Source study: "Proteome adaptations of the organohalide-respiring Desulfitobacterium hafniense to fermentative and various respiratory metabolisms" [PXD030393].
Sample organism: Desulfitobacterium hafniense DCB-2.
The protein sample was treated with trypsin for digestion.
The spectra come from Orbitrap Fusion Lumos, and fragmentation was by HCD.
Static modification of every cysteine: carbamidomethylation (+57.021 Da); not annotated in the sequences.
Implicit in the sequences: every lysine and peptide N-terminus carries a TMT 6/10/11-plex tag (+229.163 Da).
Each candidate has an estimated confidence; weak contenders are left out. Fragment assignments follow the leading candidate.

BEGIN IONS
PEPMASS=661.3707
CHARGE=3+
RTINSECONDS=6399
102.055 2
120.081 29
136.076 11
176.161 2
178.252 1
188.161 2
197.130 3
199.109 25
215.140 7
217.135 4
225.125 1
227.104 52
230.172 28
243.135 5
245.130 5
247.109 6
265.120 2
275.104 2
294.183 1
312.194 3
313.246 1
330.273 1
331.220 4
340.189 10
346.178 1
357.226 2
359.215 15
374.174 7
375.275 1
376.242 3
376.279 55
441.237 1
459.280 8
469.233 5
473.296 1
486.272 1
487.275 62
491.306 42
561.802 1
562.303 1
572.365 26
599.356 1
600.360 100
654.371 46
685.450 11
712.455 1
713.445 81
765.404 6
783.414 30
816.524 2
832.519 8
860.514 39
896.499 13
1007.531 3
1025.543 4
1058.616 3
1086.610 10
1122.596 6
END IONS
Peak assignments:
376.28  y1+
491.31  y2+
654.37  y3+
783.41  y4+
896.50  y5+
1025.54  y6+
1122.60  y7+
561.80  y7++
359.22  b1+
487.28  b2+
600.36  b3+
713.45  b4+
860.51  b5+
1086.61  b7+
473.30  y2-H2O+
765.40  y4-H2O+
1007.53  y6-H2O+
331.22  a1+
459.28  a2+
572.37  a3+
685.45  a4+
832.52  a5+
1058.62  a7+
199.11  PE-CO internal
215.14  EI-CO internal
217.14  FP-CO internal
225.13  EI-H2O internal
227.10  PE internal
243.14  EI internal
245.13  FP internal
340.19  PEI internal
374.17  FPE internal
469.23  PEIE internal
102.06  Imm-E
120.08  Imm-F
136.08  Imm-Y
230.17  tag ion
562.30  y7++ isotope
Rank 1: EQLIFPEIEYDK
Estimated probability: 0.99
Also possible: none
Chemical formula: C87[13C]8H146N16[15N]2O27
Mass error: +4.5 ppm
Explained intensity: 95%
Cleavages seen: 11 of 11
Protein match: Large ribosomal subunit protein uL5 (rplE, B8G1X8)
Measured neutral mass: 1981.090 Da